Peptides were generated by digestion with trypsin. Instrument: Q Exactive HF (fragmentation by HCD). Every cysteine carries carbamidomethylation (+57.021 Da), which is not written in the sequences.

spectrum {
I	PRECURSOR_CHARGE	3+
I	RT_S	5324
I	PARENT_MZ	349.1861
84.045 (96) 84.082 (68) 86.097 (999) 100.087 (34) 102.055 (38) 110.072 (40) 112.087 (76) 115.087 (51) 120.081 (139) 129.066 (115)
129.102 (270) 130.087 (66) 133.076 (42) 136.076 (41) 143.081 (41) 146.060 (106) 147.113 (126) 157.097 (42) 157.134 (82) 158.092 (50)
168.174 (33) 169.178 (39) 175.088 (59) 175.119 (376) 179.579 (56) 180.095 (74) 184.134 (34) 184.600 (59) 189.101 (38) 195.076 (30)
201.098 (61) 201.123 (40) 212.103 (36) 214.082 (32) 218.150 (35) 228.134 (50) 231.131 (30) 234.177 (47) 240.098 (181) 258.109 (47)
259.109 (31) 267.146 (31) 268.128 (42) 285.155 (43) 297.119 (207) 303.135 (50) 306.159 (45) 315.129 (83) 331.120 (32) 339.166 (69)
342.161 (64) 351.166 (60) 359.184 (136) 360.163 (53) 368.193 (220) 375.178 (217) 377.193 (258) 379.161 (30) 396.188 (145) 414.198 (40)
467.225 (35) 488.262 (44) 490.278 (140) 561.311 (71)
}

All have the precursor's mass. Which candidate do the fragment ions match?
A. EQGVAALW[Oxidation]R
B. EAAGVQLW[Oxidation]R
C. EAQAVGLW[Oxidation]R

A, EQGVAALW[Oxidation]R.

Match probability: 90%
Peak labels: y_1 175.119, y_2 377.193, y_2++ 189.101, y_3 490.278, y_4 561.311, b_2 258.109, b_3 315.129, b_4 414.198, y_1-NH3 158.092, y_2-H2O 359.184, y_2-NH3 360.163, b_2-H2O 240.098, b_3-H2O 297.119, b_4-H2O 396.188, b_5-H2O 467.225, a_1 102.055, internal-AA-CO 115.087, internal-GV-CO 129.102, internal-AA 143.081, internal-GV 157.097, internal-GVA 228.134, internal-QGV 285.155, imm(E-H2O) 84.045, imm(L/I) 86.097, imm(R-NH3) 112.087